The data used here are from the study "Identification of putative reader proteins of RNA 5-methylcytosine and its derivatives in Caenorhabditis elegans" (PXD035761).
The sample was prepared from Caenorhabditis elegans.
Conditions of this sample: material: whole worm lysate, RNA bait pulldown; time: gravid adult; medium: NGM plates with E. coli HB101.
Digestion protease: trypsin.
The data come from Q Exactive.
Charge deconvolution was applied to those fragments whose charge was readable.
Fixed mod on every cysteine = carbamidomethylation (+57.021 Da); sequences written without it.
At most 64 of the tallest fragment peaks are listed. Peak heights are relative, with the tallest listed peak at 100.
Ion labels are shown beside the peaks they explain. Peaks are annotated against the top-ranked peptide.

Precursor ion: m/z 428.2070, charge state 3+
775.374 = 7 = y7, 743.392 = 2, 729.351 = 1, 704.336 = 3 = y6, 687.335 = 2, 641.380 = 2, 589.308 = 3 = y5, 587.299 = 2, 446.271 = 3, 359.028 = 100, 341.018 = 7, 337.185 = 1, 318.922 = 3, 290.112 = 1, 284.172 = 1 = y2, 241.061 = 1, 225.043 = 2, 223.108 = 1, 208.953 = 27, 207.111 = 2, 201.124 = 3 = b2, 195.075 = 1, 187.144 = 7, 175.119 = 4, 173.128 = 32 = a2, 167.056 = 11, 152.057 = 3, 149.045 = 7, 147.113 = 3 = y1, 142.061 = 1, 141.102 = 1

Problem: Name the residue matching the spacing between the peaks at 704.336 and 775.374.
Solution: The residue matching the gap of 71.038 is alanine (A), residue mass 71.037.

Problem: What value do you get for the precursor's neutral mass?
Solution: With 1.00728 as the proton mass, (m/z − 1.00728) × 3 = 1281.599 Da.

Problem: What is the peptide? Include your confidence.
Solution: SLGSYADGTFHK
Posterior probability: 0.99

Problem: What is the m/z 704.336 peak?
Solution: The m/z 704.336 peak is y6, meaning the last 6 residues (DGTFHK), charge 1+.

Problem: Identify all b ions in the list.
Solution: b2.

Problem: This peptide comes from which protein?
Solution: BPTI/Kunitz inhibitor domain-containing protein (pugs-6, Q7YWV0), residues 187 to 198.

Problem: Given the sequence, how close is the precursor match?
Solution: The calculated m/z equals 428.2069; accordingly, the error equals +0.2 ppm.